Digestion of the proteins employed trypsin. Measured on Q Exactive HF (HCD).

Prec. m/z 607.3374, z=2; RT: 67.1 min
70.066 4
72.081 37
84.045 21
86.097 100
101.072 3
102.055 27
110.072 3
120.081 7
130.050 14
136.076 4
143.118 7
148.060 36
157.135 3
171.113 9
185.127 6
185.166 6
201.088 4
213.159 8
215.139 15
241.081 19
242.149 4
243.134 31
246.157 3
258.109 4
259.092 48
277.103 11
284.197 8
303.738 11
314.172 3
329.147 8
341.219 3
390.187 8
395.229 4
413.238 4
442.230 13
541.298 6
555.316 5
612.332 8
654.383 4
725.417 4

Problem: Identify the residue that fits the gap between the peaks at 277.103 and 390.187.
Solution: The distance between the peaks is 113.084, which fits the residue mass of leucine or isoleucine (L/I), 113.084.

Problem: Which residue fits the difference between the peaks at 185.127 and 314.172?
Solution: gap=129.045; residue=glutamate (E); residue mass=129.043

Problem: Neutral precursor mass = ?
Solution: 1212.660 Da, which is the difference m/z − 1.00728 multiplied by 2.

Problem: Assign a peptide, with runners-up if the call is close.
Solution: IAEQLVAVLEE [99%]

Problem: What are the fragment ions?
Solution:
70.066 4 n/a
72.081 37 Imm-V
84.045 21 Imm-E-H2O
86.097 100 Imm-L/I
101.072 3 Imm-Q
102.055 27 Imm-E
110.072 3 n/a
120.081 7 n/a
130.050 14 y1-H2O
136.076 4 n/a
143.118 7 internal VA-CO
148.060 36 y1
157.135 3 a2
171.113 9 internal VA
185.127 6 b2
185.166 6 internal LV-CO
201.088 4 internal AE
213.159 8 internal LV
215.139 15 internal LE-CO
241.081 19 n/a
242.149 4 internal QL
243.134 31 internal LE
246.157 3 n/a
258.109 4 internal EQ
259.092 48 y2-H2O
277.103 11 y2
284.197 8 internal LVA
303.738 11 n/a
314.172 3 b3
329.147 8 internal AEQ
341.219 3 internal QLV
390.187 8 y3
395.229 4 n/a
413.238 4 internal AVLE
442.230 13 b4
541.298 6 n/a
555.316 5 b5
612.332 8 n/a
654.383 4 b6
725.417 4 b7

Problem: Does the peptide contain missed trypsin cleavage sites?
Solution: None.

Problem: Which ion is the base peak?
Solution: The ion Imm-L/I accounts for m/z 86.097: the immonium ion of leucine or isoleucine.

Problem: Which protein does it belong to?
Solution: Lysophospholipase L1 or related esterase. Includes spore coat protein LipC/YcsK (TesA) (R53137_KAKDMLNK_00198, A0ABN9YMK5), residues 298 to 308; number of other genes with the same peptide: 1.

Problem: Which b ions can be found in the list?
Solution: b2, b3, b4, b5, b6 and b7.